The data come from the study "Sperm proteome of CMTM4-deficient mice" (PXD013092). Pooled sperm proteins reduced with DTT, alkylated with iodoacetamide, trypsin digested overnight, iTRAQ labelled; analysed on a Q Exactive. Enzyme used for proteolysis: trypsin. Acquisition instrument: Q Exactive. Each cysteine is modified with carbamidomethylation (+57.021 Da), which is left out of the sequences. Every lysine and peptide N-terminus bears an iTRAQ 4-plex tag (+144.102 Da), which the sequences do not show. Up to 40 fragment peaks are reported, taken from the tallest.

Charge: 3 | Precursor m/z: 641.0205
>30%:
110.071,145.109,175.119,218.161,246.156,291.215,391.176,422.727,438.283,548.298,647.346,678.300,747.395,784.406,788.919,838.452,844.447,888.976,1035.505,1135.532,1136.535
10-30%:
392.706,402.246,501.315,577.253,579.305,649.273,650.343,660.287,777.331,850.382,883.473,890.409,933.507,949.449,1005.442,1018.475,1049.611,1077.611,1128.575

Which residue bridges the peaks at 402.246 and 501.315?
The observed gap, 99.069, agrees with the residue mass of valine (V), 99.068.

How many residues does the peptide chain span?
Number of residues: 14.

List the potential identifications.
TVGVWRPHPPACQK
Assignment confidence: confident
Also possible: n/a

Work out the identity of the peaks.
  110.071 imm H
  145.109 intact tag
  218.161 a1
  246.156 b1
  291.215 y1
  402.246 b3
  422.727 y6++
  501.315 b4
  579.305 y3
  650.343 y4
  747.395 y5
  788.919 y12++
  838.452 y13++
  844.447 y6
  1049.611 a8
  1077.611 b8

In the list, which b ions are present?
b1, b3, b4 and b8.

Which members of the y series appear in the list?
y1, y3, y4, y5, y6, y12 and y13.